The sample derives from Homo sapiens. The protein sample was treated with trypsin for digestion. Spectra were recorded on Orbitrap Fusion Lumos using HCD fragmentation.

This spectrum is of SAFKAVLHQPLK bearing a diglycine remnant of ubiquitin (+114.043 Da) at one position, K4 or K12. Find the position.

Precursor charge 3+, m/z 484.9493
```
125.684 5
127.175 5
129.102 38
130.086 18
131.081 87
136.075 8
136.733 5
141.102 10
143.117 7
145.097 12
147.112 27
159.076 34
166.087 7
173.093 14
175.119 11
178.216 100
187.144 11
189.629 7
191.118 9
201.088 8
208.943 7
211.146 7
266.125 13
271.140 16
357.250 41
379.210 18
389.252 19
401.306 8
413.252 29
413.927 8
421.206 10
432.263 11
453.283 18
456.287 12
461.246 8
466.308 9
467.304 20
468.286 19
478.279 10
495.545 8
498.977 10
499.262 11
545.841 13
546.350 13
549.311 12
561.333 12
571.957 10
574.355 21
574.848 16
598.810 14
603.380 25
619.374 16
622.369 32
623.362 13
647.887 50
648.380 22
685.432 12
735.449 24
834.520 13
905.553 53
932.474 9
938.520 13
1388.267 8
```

The modification is on K4: SAFK(+114.04)AVLHQPLK. The modification must be on K4, not on K12, to fit y3 at 357.250, y5 at 622.369 and y8 at 905.553.

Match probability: 0.99
Fragment annotation: 129.102 y1-18, 130.086 y1-17, 131.081 a2, 147.112 y1, 159.076 b2, 357.250 y3, 379.210 internal LHQ, 413.252 internal K(+114.04)AV, 432.263 y10^3+, 453.283 y8^2+, 468.286 y4-17, 478.279 internal VLHQ, 574.355 y9^2+, 622.369 y5, 647.887 y10^2+, 735.449 y6, 834.520 y7, 905.553 y8